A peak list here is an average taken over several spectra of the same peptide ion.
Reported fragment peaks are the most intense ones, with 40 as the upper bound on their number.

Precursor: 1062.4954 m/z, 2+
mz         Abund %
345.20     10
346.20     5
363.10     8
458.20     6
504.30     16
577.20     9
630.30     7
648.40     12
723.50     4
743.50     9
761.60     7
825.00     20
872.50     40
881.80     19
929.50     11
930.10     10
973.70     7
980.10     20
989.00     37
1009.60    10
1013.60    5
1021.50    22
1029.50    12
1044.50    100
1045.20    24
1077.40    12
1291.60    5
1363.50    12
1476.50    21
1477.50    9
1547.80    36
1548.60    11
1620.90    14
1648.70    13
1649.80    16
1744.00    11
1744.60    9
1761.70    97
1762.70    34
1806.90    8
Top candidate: M[Oxidation]AVGEPM[Oxidation]ESLGTQIATLNTE
ID confidence: 90%
Alternatives: none
Modifications: oxidation on M1 and oxidation on M7
Elemental formula: C87H146N22O35S2
Calculated mass: 2122.9762 Da
Matched intensity: 55%
Protein match: U3 small nucleolar RNA-associated protein 17 (utp17, O13878)
Location: 787-806
Organism: Schizosaccharomyces pombe
What each peak is:
y3	363.10
y5	577.20
y6	648.40
y7	761.60
y15	1620.90
y17	1806.90
b5	504.30
b10	1077.40
b13	1363.50
b14	1476.50
b15	1547.80
b16	1648.70
b17	1761.70
y3-H2O	345.20
y4-H2O	458.20
y6-H2O	630.30
y8-NH3	872.50
y10-H2O	1029.50
b17-NH3	1744.60
b14 iso1	1477.50
b16 iso1	1649.80
b17 iso1	1762.70

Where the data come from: The origin of the sample is Schizosaccharomyces pombe. Fragmentation type: CID. Low-resolution MS/MS; allow 0.5 m/z on fragment masses.